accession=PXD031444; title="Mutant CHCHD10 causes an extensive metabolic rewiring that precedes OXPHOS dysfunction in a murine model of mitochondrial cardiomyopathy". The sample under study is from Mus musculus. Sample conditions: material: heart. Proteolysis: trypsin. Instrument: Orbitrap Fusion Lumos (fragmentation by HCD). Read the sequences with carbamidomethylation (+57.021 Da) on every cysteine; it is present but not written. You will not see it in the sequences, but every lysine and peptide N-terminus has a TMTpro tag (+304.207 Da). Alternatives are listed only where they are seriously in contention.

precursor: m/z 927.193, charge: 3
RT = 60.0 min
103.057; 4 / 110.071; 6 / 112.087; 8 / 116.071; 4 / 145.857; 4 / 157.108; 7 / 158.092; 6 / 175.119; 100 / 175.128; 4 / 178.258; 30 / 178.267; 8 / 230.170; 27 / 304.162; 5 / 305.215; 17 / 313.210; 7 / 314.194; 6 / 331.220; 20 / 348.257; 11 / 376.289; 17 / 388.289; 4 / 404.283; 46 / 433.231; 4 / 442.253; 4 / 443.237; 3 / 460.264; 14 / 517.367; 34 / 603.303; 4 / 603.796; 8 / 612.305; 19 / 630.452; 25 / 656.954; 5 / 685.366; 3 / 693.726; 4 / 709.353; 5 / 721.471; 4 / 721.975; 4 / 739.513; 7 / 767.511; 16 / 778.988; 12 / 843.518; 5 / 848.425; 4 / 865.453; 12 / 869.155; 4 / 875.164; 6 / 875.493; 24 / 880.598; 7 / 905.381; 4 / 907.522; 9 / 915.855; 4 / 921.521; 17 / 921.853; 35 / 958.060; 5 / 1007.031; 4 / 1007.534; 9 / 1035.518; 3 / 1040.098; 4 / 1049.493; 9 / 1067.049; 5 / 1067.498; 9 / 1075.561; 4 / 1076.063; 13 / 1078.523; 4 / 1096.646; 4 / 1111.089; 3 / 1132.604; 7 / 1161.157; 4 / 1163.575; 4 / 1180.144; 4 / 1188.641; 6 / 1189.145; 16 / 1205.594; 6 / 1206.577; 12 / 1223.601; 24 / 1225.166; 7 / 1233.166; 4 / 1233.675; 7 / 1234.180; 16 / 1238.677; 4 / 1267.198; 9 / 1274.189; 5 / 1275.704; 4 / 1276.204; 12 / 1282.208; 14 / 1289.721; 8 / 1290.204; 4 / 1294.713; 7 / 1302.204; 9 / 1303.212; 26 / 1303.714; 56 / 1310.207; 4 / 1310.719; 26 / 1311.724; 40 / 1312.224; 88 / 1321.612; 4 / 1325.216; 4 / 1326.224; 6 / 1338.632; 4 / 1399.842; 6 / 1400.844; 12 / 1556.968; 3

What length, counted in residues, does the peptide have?
Residues: 17.

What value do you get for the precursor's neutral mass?
(m/z − 1.00728) × 3 = 2778.557 Da.

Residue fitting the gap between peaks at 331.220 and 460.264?
Gap of 129.044 observed, consistent with residue mass 129.043 for glutamate (E).

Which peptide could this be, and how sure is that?
1. VILHLKEDQTEYLEERR	99%

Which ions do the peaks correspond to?
110.07 → immonium H
112.09 → immonium R-NH3
157.11 → y1-H2O
158.09 → y1-NH3
175.12 → y1
305.22 → cleaved tag
313.21 → y2-H2O
314.19 → y2-NH3
331.22 → y2
376.29 → a1
404.28 → b1
433.23 → y6++
442.25 → y3-H2O
443.24 → y3-NH3
460.26 → y3
517.37 → b2
603.30 → y9-H2O++
603.80 → y9-NH3++
612.31 → y9++
630.45 → b3
656.95 → b6++
685.37 → y5-NH3
721.47 → b7++
721.98 → b7++ M+1
739.51 → a4
767.51 → b4
778.99 → b8++
848.43 → y6-NH3
865.45 → y6
880.60 → b5
921.52 → precursor-NH3+++
921.85 → precursor-NH3+++ M+1
958.06 → b11++
1007.03 → y13++
1067.05 → y14-NH3++
1075.56 → y14++
1078.52 → y8-NH3
1180.14 → y16-NH3++
1188.64 → y16++
1189.15 → y16++ M+1
1205.59 → y9-H2O
1206.58 → y9-NH3
1223.60 → y9
1294.71 → b16-NH3++
1321.61 → y10-NH3
1338.63 → y10
1556.97 → b8

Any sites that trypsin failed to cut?
missed=2; after K6 and R16.